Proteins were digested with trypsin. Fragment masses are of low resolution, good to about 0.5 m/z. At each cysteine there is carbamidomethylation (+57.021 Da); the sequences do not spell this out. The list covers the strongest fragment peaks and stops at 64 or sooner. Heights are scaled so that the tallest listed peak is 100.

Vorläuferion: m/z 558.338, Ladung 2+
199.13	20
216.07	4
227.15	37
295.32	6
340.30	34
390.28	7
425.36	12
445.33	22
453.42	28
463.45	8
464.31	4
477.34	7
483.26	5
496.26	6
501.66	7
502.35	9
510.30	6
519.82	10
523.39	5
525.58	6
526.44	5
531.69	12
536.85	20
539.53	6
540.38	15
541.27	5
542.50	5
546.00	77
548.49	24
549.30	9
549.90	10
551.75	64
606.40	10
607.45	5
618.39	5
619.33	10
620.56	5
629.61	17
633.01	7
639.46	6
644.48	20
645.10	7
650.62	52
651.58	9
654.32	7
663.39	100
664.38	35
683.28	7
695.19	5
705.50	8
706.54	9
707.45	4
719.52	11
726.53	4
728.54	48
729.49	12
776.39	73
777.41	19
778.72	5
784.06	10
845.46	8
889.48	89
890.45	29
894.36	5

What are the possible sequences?
1. ILIIGESSVGK [almost certain]

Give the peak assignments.
199.13 a2 | 227.15 b2 | 340.30 b3 | 390.28 y4 | 425.36 a4 | 445.33 y9^2+ | 453.42 b4 | 477.34 y5 | 510.30 b5 | 606.40 y6 | 607.45 y6 13C | 639.46 b6 | 663.39 y7 | 664.38 y7 13C | 726.53 b7 | 776.39 y8 | 777.41 y8 13C | 889.48 y9 | 890.45 y9 13C

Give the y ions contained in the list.
y4, y5, y6, y7, y8 and y9.